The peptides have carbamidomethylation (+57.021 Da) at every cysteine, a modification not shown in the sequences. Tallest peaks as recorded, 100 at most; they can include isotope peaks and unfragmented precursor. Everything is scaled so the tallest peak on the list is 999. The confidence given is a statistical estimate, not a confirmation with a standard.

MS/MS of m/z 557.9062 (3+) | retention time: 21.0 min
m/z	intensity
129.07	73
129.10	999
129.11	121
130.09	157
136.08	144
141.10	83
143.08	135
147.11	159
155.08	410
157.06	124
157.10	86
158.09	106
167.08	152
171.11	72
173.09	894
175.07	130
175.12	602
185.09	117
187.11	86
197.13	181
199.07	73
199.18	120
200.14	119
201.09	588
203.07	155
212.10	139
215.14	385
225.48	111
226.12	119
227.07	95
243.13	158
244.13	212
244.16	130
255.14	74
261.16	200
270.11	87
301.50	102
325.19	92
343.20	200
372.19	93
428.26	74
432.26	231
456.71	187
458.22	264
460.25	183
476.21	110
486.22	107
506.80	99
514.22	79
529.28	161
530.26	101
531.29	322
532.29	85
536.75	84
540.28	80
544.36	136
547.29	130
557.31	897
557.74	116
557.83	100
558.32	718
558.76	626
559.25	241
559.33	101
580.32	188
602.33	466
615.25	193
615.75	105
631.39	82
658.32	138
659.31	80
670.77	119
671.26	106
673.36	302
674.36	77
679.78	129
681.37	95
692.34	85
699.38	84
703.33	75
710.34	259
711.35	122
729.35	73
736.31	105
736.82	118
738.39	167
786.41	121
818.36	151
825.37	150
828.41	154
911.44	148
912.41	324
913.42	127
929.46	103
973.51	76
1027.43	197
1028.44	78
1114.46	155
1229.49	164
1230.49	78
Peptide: AEIEN[+0.9840]SDSDYDREK [high]
Mods: deamidation on N5
Molecular formula: C67H102N18O32
Precursor error: +3.6 ppm
Bonds covered: 11 of 13
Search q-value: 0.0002
Protein: Chaperonin GroEL (groL, A0ABY6I7C9)
Location: 349-362
Fragment ions:
y1: 147.11
y3: 432.26
y4: 547.29
y5: 710.34
y6: 825.37
y7: 912.41
y7^2: 456.71
y8: 1027.43
y8^2: 514.22
y9: 1114.46
y10: 1229.49
y10^2: 615.25
y11^2: 679.78
y12^2: 736.31
b2: 201.09
y1-H2O: 129.10
y1-NH3: 130.09
y4-H2O: 529.28
y4-NH3: 530.26
y5-H2O: 692.34
y11-H2O^2: 670.77
y11-NH3^2: 671.26
a2: 173.09
imm R: 129.11
imm Y: 136.08
y5 M+1: 711.35
y12^2 M+1: 736.82
y7 M+1: 913.42
y8 M+1: 1028.44
y10 M+1: 1230.49

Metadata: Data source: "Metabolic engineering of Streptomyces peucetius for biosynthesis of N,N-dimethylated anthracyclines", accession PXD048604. Material from Streptomyces peucetius subsp. caesius was analysed. Protease used: trypsin. Data were collected with HCD fragmentation on Q Exactive HF.